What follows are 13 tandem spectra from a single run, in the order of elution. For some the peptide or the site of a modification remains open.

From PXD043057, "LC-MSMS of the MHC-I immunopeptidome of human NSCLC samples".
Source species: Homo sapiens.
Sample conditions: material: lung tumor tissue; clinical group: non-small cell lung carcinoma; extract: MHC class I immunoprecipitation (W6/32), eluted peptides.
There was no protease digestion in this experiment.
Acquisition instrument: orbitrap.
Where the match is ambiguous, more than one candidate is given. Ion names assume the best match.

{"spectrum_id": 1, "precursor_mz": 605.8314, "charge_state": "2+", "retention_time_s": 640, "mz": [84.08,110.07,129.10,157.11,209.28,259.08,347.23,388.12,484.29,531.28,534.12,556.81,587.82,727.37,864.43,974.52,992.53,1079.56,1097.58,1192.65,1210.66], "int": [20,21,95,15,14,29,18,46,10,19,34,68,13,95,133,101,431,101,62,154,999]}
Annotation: 347.23 is y_3, 484.29 is y_4, 727.37 is b_6, 864.43 is b_7, 992.53 is b_8, 1079.56 is b_9, 974.52 is b_8-H2O, 531.28 is b_9-H2O²⁺, 1210.66 is precursor, 84.08 is imm. K-NH3, 110.07 is imm. H
Possible sequences: {"RPKETDHKSL": 0.90}
Chemical formula: C51H87N17O17; Protein match: PHD finger protein 20 (PHF20, Q9BVI0)

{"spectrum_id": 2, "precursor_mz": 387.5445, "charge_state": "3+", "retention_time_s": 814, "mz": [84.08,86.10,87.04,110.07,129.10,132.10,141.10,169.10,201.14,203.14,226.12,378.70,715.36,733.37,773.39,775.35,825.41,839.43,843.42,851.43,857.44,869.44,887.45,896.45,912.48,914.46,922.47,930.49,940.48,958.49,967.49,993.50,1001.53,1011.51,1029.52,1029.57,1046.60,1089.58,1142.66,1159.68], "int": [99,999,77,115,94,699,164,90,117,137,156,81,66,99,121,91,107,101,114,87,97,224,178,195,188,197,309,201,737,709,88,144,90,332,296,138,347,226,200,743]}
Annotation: 132.10 is y_1, 203.14 is y_2, 1089.58 is y_10, 169.10 is b_2, 378.70 is b_7²⁺, 857.44 is b_8, 958.49 is b_9, 1029.52 is b_10, 839.43 is b_8-H2O, 940.48 is b_9-H2O, 1011.51 is b_10-H2O, 141.10 is a_2, 930.49 is a_9, 1001.53 is a_10, 226.12 is internal PQ, 84.08 is imm. K-NH3, 86.10 is imm. L/I, 110.07 is imm. H
Possible sequences: {"APQHKGHTTAL": 0.99}
Chemical formula: C50H81N17O15; Protein match: E3 ubiquitin-protein ligase TRIM38 (TRIM38, O00635)

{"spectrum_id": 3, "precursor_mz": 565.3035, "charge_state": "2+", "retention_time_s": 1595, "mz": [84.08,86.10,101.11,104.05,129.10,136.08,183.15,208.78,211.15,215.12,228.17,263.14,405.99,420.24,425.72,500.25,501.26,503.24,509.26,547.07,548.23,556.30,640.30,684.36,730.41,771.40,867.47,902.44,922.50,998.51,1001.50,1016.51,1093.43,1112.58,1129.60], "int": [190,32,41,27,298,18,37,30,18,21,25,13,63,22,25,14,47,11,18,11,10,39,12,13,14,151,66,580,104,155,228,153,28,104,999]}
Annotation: 263.14 is y_2, 556.30 is y_4, 684.36 is y_5, 771.40 is y_6, 902.44 is y_7, 1001.50 is y_8, 501.26 is y_8²⁺, 228.17 is b_2, 730.41 is b_6, 867.47 is b_7, 998.51 is b_8, 211.15 is b_2-NH3, 425.72 is b_7-NH3²⁺, 101.11 is a_1, 1129.60 is precursor, 503.24 is internal MSQR, 509.26 is internal SQRH, 84.08 is imm. K-NH3, 86.10 is imm. L/I, 104.05 is imm. M
Possible sequences: {"KVMSQRHMI": 0.99}
Chemical formula: C47H84N16O12S2; Protein match: TAR DNA-binding protein 43 (TARDBP, Q13148)

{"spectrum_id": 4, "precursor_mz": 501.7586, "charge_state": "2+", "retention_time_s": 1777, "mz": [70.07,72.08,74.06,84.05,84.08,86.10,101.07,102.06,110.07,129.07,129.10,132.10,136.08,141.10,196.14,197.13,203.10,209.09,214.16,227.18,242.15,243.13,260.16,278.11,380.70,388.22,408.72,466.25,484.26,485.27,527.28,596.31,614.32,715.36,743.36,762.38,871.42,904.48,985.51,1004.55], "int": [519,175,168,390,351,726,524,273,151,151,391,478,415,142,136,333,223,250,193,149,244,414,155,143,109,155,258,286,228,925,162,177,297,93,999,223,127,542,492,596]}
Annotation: 132.10 is y_1, 260.16 is y_2, 527.28 is b_5, 614.32 is b_6, 743.36 is b_7, 871.42 is b_8, 242.15 is y_2-H2O, 243.13 is y_2-NH3, 596.31 is b_6-H2O, 74.06 is a_1, 715.36 is a_7, 70.07 is imm. P, 84.05 is imm. E-H2O, 84.08 is imm. K-NH3, 86.10 is imm. L/I, 101.07 is imm. Q, 102.06 is imm. E
Possible sequences: {"TPKAESEQL": 0.99}
Chemical formula: C42H71N11O17; Protein match: Uncharacterized protein C15orf39 (C15orf39, Q6ZRI6)

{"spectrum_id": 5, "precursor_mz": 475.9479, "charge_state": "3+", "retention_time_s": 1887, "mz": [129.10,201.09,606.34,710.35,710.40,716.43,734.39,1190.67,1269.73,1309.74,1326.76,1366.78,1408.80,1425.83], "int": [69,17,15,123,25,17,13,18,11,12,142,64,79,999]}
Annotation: 716.43 is y_6, 1269.73 is y_11, 710.40 is b_6, 1190.67 is b_10-NH3, 1425.83 is precursor
Possible sequences: {"RPRGKDERLVTV": 0.60}

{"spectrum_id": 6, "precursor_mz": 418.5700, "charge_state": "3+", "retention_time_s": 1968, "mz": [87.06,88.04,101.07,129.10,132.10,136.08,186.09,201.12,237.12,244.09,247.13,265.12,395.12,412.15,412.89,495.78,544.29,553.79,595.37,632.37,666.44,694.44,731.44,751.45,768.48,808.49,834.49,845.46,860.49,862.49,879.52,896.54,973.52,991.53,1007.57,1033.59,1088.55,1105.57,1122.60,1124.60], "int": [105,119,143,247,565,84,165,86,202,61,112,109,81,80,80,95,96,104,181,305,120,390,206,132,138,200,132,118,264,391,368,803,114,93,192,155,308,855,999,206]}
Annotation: 132.10 is y_1, 247.13 is y_2, 595.37 is b_5, 694.44 is b_6, 751.45 is b_7, 879.52 is b_8, 1007.57 is b_9, 1122.60 is b_10, 862.49 is b_8-NH3, 495.78 is b_9-NH3²⁺, 1105.57 is b_10-NH3, 87.06 is a_1, 666.44 is a_6, 412.89 is precursor-NH3³⁺, 186.09 is internal GQ, 244.09 is internal QD, 88.04 is imm. D, 101.07 is imm. Q
Possible sequences: {"NPRKVVGQQDL": 0.99}
Chemical formula: C53H92N18O17; Protein match: TBC1 domain family member 5 (TBC1D5, Q92609)

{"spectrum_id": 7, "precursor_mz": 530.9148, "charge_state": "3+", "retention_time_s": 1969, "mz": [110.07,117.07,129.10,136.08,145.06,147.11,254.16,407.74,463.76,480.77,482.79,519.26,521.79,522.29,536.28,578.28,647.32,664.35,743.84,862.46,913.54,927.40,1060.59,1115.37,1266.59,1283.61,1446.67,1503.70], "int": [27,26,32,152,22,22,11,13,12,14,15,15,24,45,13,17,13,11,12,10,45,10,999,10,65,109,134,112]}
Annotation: 147.11 is y_1, 536.28 is y_4, 664.35 is y_5, 578.28 is y_9²⁺, 1283.61 is y_10, 1446.67 is y_11, 1503.70 is y_12, 145.06 is b_2, 927.40 is b_8, 129.10 is y_1-H2O, 519.26 is y_4-NH3, 647.32 is y_5-NH3, 1266.59 is y_10-NH3, 743.84 is y_12-NH3²⁺, 117.07 is a_2, 136.08 is imm. Y
Possible sequences: {"SGYQRDGYQQNFK": 0.99}
Chemical formula: C69H99N21O23; Protein match: Caprin-1 (CAPRIN1, Q14444)

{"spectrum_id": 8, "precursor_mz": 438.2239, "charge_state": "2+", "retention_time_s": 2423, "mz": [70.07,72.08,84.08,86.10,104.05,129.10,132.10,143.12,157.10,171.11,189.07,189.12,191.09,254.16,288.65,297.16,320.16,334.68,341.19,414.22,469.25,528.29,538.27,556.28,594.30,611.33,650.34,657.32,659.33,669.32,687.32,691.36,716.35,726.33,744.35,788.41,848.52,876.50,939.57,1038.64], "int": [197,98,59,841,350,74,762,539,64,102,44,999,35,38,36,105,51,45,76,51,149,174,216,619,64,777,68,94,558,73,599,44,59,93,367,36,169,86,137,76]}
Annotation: 132.10 is y_1, 189.12 is y_2, 320.16 is y_3, 691.36 is y_6, 788.41 is y_7, 341.19 is b_3, 469.25 is b_4, 556.28 is b_5, 687.32 is b_6, 744.35 is b_7, 171.11 is y_2-H2O, 538.27 is b_5-H2O, 669.32 is b_6-H2O, 726.33 is b_7-H2O, 157.10 is a_2, 528.29 is a_5, 659.33 is a_6, 716.35 is a_7, 189.07 is internal MG, 254.16 is internal PR, 657.32 is internal PRQSMG, 70.07 is imm. P, 86.10 is imm. L/I, 104.05 is imm. M
Possible sequences: {"SPRQSMGL": 0.99}
Chemical formula: C35H62N12O12S; Protein match: Neuron navigator 2 (NAV2, Q8IVL1)

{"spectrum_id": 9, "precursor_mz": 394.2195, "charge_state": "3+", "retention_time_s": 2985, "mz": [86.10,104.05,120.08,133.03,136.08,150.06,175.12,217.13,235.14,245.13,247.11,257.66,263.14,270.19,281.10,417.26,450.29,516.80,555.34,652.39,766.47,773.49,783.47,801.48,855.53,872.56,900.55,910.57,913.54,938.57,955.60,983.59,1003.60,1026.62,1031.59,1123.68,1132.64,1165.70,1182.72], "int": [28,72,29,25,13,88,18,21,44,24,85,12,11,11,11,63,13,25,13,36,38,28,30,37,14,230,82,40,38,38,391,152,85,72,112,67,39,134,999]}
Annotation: 150.06 is y_1, 281.10 is y_2, 801.48 is b_6, 900.55 is b_7, 1031.59 is b_8, 783.47 is b_6-H2O, 773.49 is a_6, 872.56 is a_7, 1003.60 is a_8, 104.05 is imm. M, 120.08 is imm. F
Possible sequences: {"RVRNKFVMM": 0.90}
Chemical formula: C51H89N17O11S2; Protein match: Transcription elongation factor A protein-like 8 (TCEAL8, Q8IYN2)

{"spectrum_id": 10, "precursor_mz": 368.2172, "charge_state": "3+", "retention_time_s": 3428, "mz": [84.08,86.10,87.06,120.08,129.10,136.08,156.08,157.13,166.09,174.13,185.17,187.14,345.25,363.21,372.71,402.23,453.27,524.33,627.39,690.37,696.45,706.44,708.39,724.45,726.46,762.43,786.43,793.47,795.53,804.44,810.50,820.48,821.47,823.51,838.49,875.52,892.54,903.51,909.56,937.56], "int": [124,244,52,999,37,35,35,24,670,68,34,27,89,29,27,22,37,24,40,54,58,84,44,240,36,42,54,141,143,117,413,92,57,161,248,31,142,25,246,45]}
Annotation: 166.09 is y_1, 363.21 is b_6²⁺, 838.49 is b_7, 937.56 is b_8, 708.39 is b_6-NH3, 820.48 is b_7-H2O, 821.47 is b_7-NH3, 87.06 is a_1, 810.50 is a_7, 909.56 is a_8, 724.45 is internal PKRQTL, 84.08 is imm. K-NH3, 86.10 is imm. L/I, 120.08 is imm. F
Possible sequences: {"NPKRQTLVF": 0.90}
Chemical formula: C50H83N15O13; Protein match: ATP-dependent RNA helicase DDX24 (DDX24, Q9GZR7)

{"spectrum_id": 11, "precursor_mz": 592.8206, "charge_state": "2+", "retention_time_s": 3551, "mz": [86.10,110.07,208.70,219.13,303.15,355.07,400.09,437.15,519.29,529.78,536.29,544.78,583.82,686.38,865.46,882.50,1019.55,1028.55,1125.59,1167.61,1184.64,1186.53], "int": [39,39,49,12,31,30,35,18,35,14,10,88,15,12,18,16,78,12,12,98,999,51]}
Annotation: 303.15 is y_2, 1028.55 is y_8, 686.38 is b_5, 882.50 is b_7, 1019.55 is b_8, 865.46 is b_7-NH3, 583.82 is precursor-H2O²⁺, 1184.64 is precursor, 110.07 is imm. H
Possible sequences: {"RPRFEPVHF": 0.90}
Chemical formula: C56H81N17O12; Protein match: NF-kappa-B-repressing factor (NKRF, O15226)

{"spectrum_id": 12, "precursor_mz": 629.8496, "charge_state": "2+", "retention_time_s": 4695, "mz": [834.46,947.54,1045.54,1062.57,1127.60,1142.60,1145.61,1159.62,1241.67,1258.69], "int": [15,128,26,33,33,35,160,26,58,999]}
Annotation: 947.54 is y_7, 1062.57 is y_8, 1159.62 is y_9, 1127.60 is b_9, 1045.54 is y_8-NH3, 1142.60 is y_9-NH3, 834.46 is b_7-NH3, 1258.69 is precursor
Possible sequences: {"VPDNRRLFEL": 0.90}
Chemical formula: C56H91N17O16; Protein match: EH domain-containing protein 2 (EHD2, Q9NZN4)

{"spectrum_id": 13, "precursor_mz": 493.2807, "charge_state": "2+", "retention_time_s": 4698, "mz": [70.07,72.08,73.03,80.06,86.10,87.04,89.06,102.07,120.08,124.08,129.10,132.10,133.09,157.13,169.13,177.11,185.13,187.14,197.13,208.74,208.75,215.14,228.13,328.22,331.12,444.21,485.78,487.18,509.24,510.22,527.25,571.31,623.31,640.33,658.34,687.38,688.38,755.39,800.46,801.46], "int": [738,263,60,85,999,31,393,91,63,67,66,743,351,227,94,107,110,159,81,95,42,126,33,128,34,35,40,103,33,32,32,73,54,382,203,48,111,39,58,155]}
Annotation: 132.10 is y_1, 215.14 is b_2, 328.22 is b_3, 571.31 is b_5, 658.34 is b_6, 755.39 is b_7, 197.13 is b_2-H2O, 640.33 is b_6-H2O, 187.14 is a_2, 228.13 is internal IN, 331.12 is internal NES, 444.21 is internal INES, 70.07 is imm. P, 72.08 is imm. V, 86.10 is imm. L/I
Possible sequences: {"TLINESPVL": 0.99}
Chemical formula: C44H76N10O15; Protein match: Platelet-derived growth factor receptor beta (PDGFRB, P09619)